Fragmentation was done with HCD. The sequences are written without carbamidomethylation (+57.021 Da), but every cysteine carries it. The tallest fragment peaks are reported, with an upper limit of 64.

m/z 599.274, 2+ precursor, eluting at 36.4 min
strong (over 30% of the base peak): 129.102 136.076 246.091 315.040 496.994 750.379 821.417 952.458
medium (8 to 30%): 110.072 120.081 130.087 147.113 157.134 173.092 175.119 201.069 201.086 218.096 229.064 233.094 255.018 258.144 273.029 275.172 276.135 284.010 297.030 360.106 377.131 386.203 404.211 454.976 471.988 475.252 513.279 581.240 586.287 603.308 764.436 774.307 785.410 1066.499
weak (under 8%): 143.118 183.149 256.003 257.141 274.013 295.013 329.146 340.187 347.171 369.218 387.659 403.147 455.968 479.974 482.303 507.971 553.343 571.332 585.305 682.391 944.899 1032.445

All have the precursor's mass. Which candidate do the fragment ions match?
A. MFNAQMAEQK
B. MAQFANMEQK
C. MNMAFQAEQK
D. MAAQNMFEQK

C - MNMAFQAEQK. The number of matched b and y ions is 5 for A, 4 for B, 11 for C and 4 for D.

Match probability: 99%
Identified fragments:
* 120.081 = imm F
* 129.102 = y1-H2O
* 130.087 = y1-NH3
* 147.113 = y1
* 173.092 = int AE-CO
* 201.086 = int AE
* 218.096 = a2
* 229.064 = b2-NH3
* 246.091 = b2
* 258.144 = y2-NH3
* 275.172 = y2
* 276.135 = int FQ
* 329.146 = int QAE
* 347.171 = int AFQ
* 360.106 = b3-NH3
* 377.131 = b3
* 386.203 = y3-H2O
* 404.211 = y3
* 475.252 = y4
* 585.305 = y5-H2O
* 586.287 = y5-NH3
* 603.308 = y5
* 750.379 = y6
* 821.417 = y7
* 952.458 = y8
* 1066.499 = y9